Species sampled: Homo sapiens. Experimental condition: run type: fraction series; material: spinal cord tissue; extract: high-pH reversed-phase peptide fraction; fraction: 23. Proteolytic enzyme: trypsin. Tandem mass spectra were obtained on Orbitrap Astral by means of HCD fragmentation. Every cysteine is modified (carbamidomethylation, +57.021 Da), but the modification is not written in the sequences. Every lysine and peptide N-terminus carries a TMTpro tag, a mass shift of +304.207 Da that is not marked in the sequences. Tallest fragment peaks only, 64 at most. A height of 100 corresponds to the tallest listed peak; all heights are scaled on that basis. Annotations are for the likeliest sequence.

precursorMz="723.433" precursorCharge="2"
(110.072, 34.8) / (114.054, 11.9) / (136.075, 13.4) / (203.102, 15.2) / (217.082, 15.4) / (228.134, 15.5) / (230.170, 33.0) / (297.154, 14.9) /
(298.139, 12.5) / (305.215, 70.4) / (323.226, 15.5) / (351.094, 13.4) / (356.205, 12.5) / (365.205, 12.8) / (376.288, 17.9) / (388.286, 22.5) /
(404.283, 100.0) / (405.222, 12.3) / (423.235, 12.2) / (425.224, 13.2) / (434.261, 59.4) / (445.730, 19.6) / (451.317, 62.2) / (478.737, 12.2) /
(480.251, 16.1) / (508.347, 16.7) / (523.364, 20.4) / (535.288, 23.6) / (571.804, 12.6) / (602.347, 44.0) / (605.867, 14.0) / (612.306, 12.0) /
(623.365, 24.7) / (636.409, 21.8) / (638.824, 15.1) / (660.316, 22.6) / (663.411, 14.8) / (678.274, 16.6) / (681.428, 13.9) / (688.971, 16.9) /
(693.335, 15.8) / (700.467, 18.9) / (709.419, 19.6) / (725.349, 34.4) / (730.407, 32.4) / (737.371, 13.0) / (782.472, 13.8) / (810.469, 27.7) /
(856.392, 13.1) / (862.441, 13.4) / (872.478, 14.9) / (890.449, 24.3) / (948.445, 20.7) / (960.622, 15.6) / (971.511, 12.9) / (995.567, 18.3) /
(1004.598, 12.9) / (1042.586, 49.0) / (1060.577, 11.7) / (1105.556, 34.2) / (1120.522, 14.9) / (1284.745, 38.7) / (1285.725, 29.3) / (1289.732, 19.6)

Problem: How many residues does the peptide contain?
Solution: It contains 9 residues.

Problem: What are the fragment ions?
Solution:
- y1, 451.32
- y2, 508.35
- y4, 636.41
- y8, 1042.59
- b1, 404.28
- b4, 709.42
- b5, 810.47
- b8, 995.57
- a1, 376.29
- a2, 523.36
- a4, 681.43
- a5, 782.47
- whole tag, 305.22

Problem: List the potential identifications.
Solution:
  VFGTTAGGK (near certain, 98%)

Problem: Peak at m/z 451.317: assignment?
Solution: You are looking at y1 at m/z 451.317, which corresponds to the last residue (K), charge 1+.

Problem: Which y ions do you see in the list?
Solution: y1, y2, y4 and y8.

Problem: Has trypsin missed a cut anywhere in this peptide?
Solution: There are none.

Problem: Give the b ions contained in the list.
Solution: b1, b4, b5 and b8.